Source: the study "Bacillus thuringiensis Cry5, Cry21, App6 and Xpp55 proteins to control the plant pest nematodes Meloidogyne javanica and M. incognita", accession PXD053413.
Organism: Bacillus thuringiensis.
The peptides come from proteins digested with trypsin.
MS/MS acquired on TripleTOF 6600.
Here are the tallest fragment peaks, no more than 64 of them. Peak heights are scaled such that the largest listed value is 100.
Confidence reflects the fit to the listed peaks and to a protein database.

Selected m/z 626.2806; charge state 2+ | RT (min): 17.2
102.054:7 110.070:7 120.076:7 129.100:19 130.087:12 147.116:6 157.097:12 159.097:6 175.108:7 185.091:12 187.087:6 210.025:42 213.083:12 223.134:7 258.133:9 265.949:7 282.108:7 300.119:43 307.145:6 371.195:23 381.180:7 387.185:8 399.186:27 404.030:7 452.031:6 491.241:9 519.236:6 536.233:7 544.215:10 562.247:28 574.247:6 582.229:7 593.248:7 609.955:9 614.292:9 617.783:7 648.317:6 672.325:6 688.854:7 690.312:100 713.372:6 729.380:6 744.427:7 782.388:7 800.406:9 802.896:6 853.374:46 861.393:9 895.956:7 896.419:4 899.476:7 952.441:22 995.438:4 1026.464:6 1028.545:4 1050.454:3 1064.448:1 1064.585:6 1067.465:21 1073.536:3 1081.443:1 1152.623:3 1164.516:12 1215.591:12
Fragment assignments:
- 690.312: y6
- 853.374: y7
- 300.119: b3
- 562.247: b5
- 399.186: b4
- 952.441: y8
- 1067.465: y9
- 129.100: y1-H2O
- 185.091: b2
- 1164.516: y10
- 130.087: y1-NH3
- 157.097: a2
- 387.185: y3-H2O
- 102.054: Imm-E
- 282.108: b3-H2O
- 536.233: y4
- 381.180: b4-H2O
- 574.247: y10-NH3++
Hits:
  SPDVYPGMEEK: firm
Molecular formula: C54H82N12O20S
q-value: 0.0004
Neutral mass: 1250.547 Da